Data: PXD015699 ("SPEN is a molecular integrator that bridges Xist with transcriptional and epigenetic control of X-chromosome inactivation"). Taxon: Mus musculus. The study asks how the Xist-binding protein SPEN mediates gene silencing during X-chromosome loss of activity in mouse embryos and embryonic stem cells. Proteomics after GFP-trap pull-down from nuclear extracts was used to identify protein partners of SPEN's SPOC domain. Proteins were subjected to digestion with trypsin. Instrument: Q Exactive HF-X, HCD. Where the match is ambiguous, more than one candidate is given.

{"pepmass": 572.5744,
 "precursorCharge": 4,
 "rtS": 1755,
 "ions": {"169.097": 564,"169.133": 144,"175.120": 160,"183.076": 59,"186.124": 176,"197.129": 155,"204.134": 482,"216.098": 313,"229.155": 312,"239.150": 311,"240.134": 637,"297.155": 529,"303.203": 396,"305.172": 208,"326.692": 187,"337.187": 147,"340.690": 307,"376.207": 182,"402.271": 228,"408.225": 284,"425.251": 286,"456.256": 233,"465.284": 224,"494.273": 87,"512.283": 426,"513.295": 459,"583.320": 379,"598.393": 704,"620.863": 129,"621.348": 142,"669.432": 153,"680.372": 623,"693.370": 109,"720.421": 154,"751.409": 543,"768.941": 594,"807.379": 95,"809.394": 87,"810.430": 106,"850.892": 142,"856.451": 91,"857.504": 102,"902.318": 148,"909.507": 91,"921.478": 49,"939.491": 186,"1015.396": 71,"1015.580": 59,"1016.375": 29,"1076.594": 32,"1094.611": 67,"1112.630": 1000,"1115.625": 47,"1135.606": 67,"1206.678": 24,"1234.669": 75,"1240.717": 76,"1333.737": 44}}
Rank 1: SQKPAPAAPAQKPGTSTAPVVVGK (prob. 0.99)
Modified residues: none | Molecular formula: C101H171N29O31 | Calculated monoisotopic mass: 2286.2696 Da | Backbone bonds with an ion: 15 of 23 | Source protein: Kinesin-like protein (Kifc1, A0A068BFR6) | Protein positions: 107-130
Peak labels:
int PA	169.097
int PV-CO	169.133
y2-H2O	186.124
int PV	197.129
y2	204.134
b2	216.098
int APA	240.134
int PAQ	297.155
y3	303.203
b6²⁺	305.172
int PAPA	337.187
b7²⁺	340.690
b8²⁺	376.207
y4	402.271
int PAPAA	408.225
int QKPA	425.251
b5-H2O	494.273
b5	512.283
y6	598.393
y13²⁺	620.863
y7	669.432
b7	680.372
y15²⁺	720.421
b8	751.409
y16²⁺	768.941
y9	857.504
y11	1015.580
y12-H2O	1094.611
y12	1112.630
y13	1240.717